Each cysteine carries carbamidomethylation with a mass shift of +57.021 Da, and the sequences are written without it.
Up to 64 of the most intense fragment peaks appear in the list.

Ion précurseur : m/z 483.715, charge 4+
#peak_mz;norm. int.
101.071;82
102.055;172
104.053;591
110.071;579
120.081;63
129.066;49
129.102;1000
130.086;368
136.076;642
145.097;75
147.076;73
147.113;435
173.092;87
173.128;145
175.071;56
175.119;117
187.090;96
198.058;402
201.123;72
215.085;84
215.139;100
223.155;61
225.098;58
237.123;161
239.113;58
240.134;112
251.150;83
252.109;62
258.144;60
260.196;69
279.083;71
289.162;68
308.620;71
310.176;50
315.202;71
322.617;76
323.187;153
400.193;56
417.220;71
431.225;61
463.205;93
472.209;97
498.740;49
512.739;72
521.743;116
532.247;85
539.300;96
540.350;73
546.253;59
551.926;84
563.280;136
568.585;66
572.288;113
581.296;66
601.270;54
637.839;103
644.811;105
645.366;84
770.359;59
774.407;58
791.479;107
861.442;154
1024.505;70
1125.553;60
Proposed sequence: M[Oxidation]MNGGHYTYSENRVEK, low or MM[Oxidation]NGGHYTYSENRVEK, low
The fragments leave the site open.
Species: Homo sapiens
Observed mass: 1930.831 Da
Peak annotations (first sequence):
102.055,immonium E
104.053,immonium M
110.071,immonium H
129.102,y1-H2O
130.086,y1-NH3
136.076,immonium Y
147.113,y1
215.085,b2-CH4SO
252.109,internal-GGH
258.144,y2-H2O
279.083,b2
322.617,b6++
323.187,y5++
400.193,internal-ENR
431.225,y7++
551.926,y14+++
563.280,y9++
644.811,y10++
645.366,y5
770.359,y13++
774.407,y6
861.442,y7
1024.505,y8
1125.553,y9

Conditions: Biological source: Homo sapiens. Experimental condition: method: strong cation exchange fractionation; extract: strong cation exchange peptide fraction; fraction: SCX fraction X. Proteolysis: trypsin. The peptide ions were fragmented by HCD.